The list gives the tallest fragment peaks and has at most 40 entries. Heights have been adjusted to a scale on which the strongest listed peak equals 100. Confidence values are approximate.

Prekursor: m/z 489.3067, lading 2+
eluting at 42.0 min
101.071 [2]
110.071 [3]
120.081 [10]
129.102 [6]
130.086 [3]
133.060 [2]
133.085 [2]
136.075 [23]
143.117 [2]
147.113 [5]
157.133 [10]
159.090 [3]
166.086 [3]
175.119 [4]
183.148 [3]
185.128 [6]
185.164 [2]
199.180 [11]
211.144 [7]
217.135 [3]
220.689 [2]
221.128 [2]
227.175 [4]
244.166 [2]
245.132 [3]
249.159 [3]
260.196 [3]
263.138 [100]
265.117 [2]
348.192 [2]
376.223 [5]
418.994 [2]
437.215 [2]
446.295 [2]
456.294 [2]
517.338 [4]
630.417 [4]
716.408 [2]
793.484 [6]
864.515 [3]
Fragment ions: y1-18 at 129.102, y1-17 at 130.086, imm Y at 136.075, y1 at 147.113, a2 at 157.133, b2 at 185.128, y2 at 260.196, b3 at 348.192, y4 at 446.295, y5 at 517.338, y6 at 630.417, y7 at 793.484, y8 at 864.515
Best match: LAYLASVLK, probability 99%
Monoisotopic mass: 976.5957 Da; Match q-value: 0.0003; Measured neutral mass: 976.599 Da; Stretches of unproven order: S6-V7

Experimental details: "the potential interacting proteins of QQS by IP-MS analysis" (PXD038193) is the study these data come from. Sample organism: Arabidopsis thaliana. Sample conditions: material: anthers; time: flower stage 12-15; genotype: wild type; extract: anti-FLAG immunoprecipitation. For digestion, trypsin was used. Acquired on LTQ with HCD.